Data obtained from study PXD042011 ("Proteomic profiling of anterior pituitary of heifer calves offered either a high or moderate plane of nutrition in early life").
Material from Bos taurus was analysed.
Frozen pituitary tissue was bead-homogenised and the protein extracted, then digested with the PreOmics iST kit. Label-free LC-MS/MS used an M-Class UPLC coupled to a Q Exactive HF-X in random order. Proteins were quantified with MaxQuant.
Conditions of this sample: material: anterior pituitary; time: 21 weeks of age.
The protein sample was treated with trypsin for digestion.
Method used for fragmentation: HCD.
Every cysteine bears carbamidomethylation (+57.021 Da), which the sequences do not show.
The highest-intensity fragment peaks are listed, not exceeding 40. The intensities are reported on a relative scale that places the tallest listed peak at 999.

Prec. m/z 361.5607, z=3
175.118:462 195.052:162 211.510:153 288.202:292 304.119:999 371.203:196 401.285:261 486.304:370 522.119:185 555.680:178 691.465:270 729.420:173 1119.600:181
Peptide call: VRDIIPTLR - 99%
Elemental formula: C48H87N15O13 | Calculated mass: 1081.6608 Da | Precursor error: -0.5 ppm | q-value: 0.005 | From protein: 2-hydroxyacyl-CoA lyase 2 (ILVBL, A6QQT9) | Protein positions: 182-190 | Organism: Bos taurus | Residues whose order the peaks leave open: V1-D3, P6-T7
Ions assigned: 175.118: y1, 288.202: y2, 371.203: b3, 486.304: y4